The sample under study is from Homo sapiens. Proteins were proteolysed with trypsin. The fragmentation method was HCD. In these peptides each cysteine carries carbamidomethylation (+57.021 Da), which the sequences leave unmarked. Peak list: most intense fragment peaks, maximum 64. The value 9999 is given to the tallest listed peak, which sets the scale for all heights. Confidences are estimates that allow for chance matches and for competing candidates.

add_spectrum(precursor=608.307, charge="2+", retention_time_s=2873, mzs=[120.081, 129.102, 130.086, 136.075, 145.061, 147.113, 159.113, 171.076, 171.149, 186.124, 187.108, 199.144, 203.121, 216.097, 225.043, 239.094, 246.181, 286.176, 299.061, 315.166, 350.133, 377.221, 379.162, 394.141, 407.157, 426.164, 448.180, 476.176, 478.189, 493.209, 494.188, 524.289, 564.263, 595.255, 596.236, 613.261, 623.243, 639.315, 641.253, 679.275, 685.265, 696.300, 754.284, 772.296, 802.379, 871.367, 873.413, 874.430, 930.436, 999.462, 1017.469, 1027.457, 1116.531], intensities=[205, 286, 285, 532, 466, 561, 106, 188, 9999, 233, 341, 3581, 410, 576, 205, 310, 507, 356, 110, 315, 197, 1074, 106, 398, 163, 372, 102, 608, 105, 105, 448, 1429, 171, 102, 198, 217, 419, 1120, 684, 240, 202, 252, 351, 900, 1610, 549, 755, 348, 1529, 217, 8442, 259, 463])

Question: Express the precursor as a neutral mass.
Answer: Using (m/z − 1.00728) × 2, the mass is 1214.599 Da.

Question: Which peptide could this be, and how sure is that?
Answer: VVSGAYDFMVK, probability 0.99

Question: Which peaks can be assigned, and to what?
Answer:
120.081: immonium F
129.102: y1-H2O
130.086: y1-NH3
136.075: immonium Y
145.061: internal-SG
147.113: y1
159.113: internal-VS-CO
171.149: a2
187.108: internal-VS
199.144: b2
216.097: internal-SGA
246.181: y2
286.176: b3
315.166: internal-VSGA
350.133: internal-AYD
377.221: y3
379.162: internal-SGAY
394.141: internal-DFM
407.157: internal-GAYD
426.164: internal-YDF
493.209: internal-DFMV
524.289: y4
639.315: y5
802.379: y6
873.413: y7
930.436: y8
999.462: y9-H2O
1017.469: y9
1116.531: y10